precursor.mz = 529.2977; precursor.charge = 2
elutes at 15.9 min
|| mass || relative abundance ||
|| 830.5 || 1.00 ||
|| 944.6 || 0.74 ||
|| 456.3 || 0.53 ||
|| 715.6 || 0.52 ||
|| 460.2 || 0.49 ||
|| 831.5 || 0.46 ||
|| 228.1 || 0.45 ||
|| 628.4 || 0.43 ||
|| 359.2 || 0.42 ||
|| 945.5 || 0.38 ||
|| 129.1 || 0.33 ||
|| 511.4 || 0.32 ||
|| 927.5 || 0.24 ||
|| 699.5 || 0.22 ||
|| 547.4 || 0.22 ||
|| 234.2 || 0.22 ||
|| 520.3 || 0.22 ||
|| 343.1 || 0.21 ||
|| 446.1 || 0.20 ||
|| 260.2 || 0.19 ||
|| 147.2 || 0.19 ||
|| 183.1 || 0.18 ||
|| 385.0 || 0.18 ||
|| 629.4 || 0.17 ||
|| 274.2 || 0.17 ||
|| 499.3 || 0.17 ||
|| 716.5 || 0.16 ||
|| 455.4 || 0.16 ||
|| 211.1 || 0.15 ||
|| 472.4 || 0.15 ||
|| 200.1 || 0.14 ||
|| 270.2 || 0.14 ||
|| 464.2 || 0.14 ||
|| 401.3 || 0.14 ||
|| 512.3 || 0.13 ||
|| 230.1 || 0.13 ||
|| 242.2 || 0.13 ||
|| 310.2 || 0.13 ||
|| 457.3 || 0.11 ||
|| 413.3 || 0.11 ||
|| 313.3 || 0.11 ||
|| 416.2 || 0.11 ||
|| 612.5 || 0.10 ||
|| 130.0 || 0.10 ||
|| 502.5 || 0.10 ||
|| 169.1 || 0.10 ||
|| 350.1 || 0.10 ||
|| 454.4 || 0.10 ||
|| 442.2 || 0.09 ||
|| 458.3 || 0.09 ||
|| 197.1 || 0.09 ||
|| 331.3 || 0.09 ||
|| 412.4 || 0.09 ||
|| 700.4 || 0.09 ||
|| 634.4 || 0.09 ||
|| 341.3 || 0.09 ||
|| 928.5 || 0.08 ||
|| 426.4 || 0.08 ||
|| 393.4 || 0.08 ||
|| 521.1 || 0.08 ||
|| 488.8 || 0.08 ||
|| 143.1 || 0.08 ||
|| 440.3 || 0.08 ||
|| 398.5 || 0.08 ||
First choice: INDSTAPVIK, high
Mods: none
Elemental formula: C46H80N12O16
Calculated mass: 1056.5815 Da
Mass error: -0.6 ppm
Intensity explained: 59%
Backbone bonds with an ion: 8 of 9
Organism: Ruminiclostridium cellulolyticum
Residues the ladder does not order: T5-A6
Ions assigned: 129.1 y_1-H2O; 147.2 y_1; 200.1 a_2; 211.1 b_2-NH3; 228.1 b_2; 242.2 y_2-H2O; 260.2 y_2; 341.3 y_3-H2O; 343.1 b_3; 359.2 y_3; 456.3 y_4; 457.3 y_4 iso1; 520.3 precursor-H2O++; 628.4 y_6; 629.4 y_6 iso1; 699.5 b_7; 700.4 b_7 iso1; 715.6 y_7; 716.5 y_7 iso1; 830.5 y_8; 831.5 y_8 iso1; 927.5 y_9-NH3; 928.5 y_9-NH3 iso1; 944.6 y_9; 945.5 y_9 iso1

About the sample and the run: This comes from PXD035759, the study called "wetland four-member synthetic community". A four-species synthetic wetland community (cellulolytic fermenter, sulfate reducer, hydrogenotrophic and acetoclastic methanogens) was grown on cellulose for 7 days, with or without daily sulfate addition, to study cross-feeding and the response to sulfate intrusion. Experimental condition: organism: Ruminiclostridium cellulolyticum + Desulfovibrio vulgaris + Methanospirillum hungatei + Methanosaeta concilii; strain: H10 + Hildenborough + JF-1 + GP6; material: cells (quad-culture cell pellet); medium: modified VM medium with 10 g/L cellulose. The enzyme used for digestion was trypsin. Instrument: LTQ Orbitrap Elite (fragmentation by HCD). Fragment tolerance: 0.5 m/z.